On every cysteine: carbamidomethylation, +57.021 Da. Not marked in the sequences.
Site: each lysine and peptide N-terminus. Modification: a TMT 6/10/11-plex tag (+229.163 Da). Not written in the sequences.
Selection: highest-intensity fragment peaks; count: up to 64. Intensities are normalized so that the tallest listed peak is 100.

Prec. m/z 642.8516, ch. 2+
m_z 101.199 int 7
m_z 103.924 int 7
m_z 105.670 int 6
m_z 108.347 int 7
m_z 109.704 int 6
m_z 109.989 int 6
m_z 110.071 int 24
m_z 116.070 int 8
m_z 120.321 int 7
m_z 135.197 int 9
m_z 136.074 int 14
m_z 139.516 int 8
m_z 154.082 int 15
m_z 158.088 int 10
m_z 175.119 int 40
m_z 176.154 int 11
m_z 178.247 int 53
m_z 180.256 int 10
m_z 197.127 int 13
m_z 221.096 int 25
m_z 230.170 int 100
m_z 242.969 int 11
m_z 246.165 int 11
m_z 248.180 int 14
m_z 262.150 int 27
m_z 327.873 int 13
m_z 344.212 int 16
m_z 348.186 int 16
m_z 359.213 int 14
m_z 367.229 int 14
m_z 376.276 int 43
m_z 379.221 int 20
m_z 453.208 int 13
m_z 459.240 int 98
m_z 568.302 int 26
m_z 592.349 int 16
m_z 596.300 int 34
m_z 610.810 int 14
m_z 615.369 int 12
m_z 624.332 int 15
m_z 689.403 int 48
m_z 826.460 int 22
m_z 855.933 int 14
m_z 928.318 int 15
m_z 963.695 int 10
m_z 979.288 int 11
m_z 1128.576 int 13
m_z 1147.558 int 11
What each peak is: 110.071 is imm(H); 230.170 is whole tag; 344.212 is b1; 376.276 is y1; 459.240 is b2; 568.302 is a3; 592.349 is y3; 596.300 is b3; 689.403 is y4; 826.460 is y5
Peptide matches:
* NDHPTDK - highly likely, 95%
Modified residues: only the fixed ones
Molecular formula: C49[13C]8H91N13[15N]2O18
Share of listed intensity explained: 44%
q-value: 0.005
Species: Homo sapiens
Stretches of unproven order: T5-D6

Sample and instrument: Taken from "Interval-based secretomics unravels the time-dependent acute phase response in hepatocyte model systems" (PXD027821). Species of origin: Homo sapiens. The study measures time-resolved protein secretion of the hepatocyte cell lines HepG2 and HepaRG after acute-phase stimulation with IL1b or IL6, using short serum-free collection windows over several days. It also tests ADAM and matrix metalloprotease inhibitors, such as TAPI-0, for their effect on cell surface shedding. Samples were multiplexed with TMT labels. Sample conditions: material: secretome (cell culture supernatant). Proteins were digested with trypsin. Mass spectrometer: Q Exactive.